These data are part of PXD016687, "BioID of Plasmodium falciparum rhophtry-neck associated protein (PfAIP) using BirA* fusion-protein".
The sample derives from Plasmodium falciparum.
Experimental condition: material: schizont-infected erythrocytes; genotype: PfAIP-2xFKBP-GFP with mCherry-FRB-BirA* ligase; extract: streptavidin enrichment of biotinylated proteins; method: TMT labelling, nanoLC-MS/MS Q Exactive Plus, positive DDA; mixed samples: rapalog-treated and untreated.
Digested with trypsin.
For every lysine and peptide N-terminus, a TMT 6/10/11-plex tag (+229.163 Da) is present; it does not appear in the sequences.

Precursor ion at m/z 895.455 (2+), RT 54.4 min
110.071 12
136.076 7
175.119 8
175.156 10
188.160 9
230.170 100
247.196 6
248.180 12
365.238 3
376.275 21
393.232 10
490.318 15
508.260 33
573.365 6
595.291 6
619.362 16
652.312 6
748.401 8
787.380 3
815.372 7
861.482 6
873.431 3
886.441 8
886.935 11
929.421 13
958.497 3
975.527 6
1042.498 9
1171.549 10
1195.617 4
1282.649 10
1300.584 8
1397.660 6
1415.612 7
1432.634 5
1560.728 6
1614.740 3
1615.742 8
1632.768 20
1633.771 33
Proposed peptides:
1) YDSGYNLEENK (high, 99%)
Formula: C73[13C]8H122N16[15N]2O27
Matched intensity: 69%
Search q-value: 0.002
Species: Plasmodium falciparum
Order not shown by the fragments: none
Peak identities:
| m/z | ion |
|---|---|
| 136.076 | imm Y |
| 230.170 | whole tag |
| 365.238 | a1 |
| 376.275 | y1 |
| 393.232 | b1 |
| 490.318 | y2 |
| 508.260 | b2 |
| 595.291 | b3 |
| 619.362 | y3 |
| 652.312 | b4 |
| 748.401 | y4 |
| 787.380 | a5 |
| 815.372 | b5 |
| 861.482 | y5 |
| 886.441 | parent-H2O²⁺ |
| 886.935 | parent-NH3²⁺ |
| 929.421 | b6 |
| 958.497 | y6-NH3 |
| 975.527 | y6 |
| 1042.498 | b7 |
| 1171.549 | b8 |
| 1195.617 | y8 |
| 1282.649 | y9 |
| 1300.584 | b9 |
| 1397.660 | y10 |